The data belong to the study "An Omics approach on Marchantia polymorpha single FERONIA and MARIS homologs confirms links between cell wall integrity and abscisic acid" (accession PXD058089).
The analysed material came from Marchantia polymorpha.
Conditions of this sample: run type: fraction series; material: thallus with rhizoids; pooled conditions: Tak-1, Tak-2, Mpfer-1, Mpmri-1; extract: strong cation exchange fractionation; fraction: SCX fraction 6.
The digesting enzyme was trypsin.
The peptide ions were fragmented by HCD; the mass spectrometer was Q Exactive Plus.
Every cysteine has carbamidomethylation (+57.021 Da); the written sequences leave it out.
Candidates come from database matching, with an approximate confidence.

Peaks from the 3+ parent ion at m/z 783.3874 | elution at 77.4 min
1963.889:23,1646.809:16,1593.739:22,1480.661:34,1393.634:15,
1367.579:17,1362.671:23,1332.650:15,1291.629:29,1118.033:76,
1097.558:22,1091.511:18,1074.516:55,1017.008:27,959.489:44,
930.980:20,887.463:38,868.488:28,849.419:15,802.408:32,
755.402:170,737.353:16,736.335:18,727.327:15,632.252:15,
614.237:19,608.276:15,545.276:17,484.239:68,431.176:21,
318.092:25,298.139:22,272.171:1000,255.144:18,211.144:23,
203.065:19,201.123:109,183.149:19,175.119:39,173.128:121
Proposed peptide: ISDDGSGLLQAGHNDIPLTGDPR
Confidence in the match: 99%
Molecular formula: C98H158N30O37; Calculated mass: 2347.1404 Da; Mass error: -0.0 ppm; Bond coverage: 15 of 22
Fragment ions:
173.128,a2
175.119,y1
183.149,internal IP-28
201.123,b2
203.065,internal SD
211.144,internal IP
255.144,y2-17
272.171,y2
298.139,b3-18
318.092,internal SDD
431.176,b4
484.239,internal PLTGD
614.237,b7-18
632.252,b7
727.327,b8-18
737.353,y14-17^2
755.402,y7
802.408,y15^2
868.488,y8
887.463,y17^2
930.980,y18^2
959.489,y19^2
1017.008,y20^2
1074.516,y21^2
1097.558,y10
1118.033,y22^2
1291.629,y12
1362.671,y13
1480.661,b15
1593.739,b16